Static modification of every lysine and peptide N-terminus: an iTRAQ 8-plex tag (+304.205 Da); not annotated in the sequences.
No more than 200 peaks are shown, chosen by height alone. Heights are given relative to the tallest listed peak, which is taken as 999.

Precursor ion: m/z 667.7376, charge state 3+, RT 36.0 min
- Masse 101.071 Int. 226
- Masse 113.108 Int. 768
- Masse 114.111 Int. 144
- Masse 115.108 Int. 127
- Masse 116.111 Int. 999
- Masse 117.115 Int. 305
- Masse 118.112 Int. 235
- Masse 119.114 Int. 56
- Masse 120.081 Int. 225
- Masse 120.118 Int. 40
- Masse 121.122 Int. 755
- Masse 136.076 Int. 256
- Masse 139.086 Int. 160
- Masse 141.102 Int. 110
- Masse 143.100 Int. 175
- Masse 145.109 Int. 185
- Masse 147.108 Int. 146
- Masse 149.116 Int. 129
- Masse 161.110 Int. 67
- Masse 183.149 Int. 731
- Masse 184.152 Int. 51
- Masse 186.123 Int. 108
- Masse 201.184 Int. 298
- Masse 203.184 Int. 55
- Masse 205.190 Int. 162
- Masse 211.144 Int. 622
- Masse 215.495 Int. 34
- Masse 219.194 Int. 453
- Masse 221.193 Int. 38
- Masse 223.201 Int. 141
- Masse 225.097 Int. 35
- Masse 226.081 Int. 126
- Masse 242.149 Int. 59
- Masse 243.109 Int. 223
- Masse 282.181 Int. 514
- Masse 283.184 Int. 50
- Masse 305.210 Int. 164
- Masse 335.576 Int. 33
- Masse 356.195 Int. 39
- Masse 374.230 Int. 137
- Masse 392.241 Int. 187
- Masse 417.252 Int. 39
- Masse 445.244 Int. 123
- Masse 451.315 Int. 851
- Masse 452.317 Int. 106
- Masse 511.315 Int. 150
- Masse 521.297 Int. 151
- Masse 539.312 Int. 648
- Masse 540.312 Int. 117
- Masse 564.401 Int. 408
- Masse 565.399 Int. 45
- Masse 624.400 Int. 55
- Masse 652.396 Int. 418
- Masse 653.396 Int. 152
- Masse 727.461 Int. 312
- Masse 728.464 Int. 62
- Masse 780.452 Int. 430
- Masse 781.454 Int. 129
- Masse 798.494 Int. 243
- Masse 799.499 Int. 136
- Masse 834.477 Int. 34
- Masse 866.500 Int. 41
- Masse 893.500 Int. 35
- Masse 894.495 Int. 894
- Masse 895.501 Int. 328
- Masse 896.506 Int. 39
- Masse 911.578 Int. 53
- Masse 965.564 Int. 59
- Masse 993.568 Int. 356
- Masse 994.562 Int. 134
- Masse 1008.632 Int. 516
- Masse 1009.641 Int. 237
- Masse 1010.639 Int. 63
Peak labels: 451.315 is y1 +K | 564.401 is y2 +L | 727.461 is y3 +Y | 798.494 is y4 +A | 911.578 is y5 +L | 1008.632 is y6 +P | 392.241 is b1 +S | 539.312 is b2 +F | 652.396 is b3 +L | 780.452 is b4 +Q | 894.495 is b5 +N | 993.568 is b6 +V | 521.297 is b2-H2O | 511.315 is a2 | 624.400 is a3 | 866.500 is a5 | 965.564 is a6 | 183.149 is PL-CO internal | 211.144 is PL internal | 242.149 is LQ internal | 243.109 is QN internal | 282.181 is PLA internal | 445.244 is PLAY internal | 101.071 is imm(Q) | 136.076 is imm(Y) | 305.210 is whole tag | 113.108 is tag reporter | 114.111 is tag reporter | 115.108 is tag reporter | 116.111 is tag reporter | 117.115 is tag reporter | 118.112 is tag reporter | 119.114 is tag reporter | 120.118 is tag reporter | 121.122 is tag reporter | 184.152 is PL-CO internal isotope | 283.184 is PLA internal isotope | 452.317 is y1 isotope | 540.312 is b2 isotope | 653.396 is b3 isotope | 728.464 is y3 isotope | 781.454 is b4 isotope | 799.499 is y4 isotope | 895.501 is b5 isotope | 896.506 is b5 2nd isotope | 994.562 is b6 isotope | 1009.641 is y6 isotope | 1010.639 is y6 2nd isotope
Top hit: SFLQNVPLAYLK, probability 0.99
Mods: only the fixed ones; Theoretical neutral mass: 2000.1920 Da; Error: -0.5 ppm; Matched intensity: 82%; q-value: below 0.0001; From protein: NADH dehydrogenase [ubiquinone] 1 alpha subcomplex subunit 10, mitochondrial (A0A3Q1EU96); Location: 224-235; Protein's organism: Acanthochromis polyacanthus; Observed mass: 2000.191 Da; Residues the ladder does not order: none

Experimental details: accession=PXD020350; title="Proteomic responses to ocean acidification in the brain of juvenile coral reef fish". Taxon: Acanthochromis polyacanthus. The sample: material: whole brain; time: juvenile, 5 weeks old; extract: protein, tryptic peptides, SCX fractionated; mixed channels: control and elevated CO2 (short-term, long-term, inter-generational) for sensitive and tolerant parental phenotypes. The proteins were cleaved with trypsin. The spectra were recorded on Q Exactive HF.